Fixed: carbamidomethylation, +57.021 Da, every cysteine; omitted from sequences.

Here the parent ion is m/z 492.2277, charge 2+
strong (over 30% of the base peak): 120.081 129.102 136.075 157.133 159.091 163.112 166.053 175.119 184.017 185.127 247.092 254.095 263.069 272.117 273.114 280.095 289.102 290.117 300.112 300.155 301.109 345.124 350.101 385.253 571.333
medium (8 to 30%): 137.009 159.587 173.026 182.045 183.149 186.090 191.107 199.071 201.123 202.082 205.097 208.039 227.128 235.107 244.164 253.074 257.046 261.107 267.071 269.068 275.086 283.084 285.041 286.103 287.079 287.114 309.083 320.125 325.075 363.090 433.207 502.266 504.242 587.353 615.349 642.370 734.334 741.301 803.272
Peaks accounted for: 166.053 [y1 +M[Oxidation]] | 280.095 [y2 +N] | 185.127 [b2 +IA] | 300.155 [b3 +D] | 504.242 [b5 +FG] | 263.069 [y2-NH3] | 350.101 [y3-NH3] | 157.133 [a2] | 320.125 [internal-DFG] | 433.207 [internal-DFGL] | 120.081 [immonium F]
Best match: IADFGLSNM[Oxidation] [99%]
Modified residues: oxidation on M9
Calculated mass: 982.4430 Da
Explained intensity: 25%
Cleavages seen: 5 of 8
Observed mass: 982.441 Da

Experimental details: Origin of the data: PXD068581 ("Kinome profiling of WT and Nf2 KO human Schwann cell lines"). Taxon: Homo sapiens. Conditions of this sample: strain: hTERT ipn02.3 2lambda Schwann cell line; material: cultured Schwann cells; genotype: NF2 knockout; clone: NF2 knockout clone 3; medium: DMEM with 10% fetal bovine serum; extract: multiplexed kinase inhibitor bead (MIB) enrichment. Enzymatic digestion was performed using trypsin. Instrument and fragmentation method: Q Exactive HF, HCD.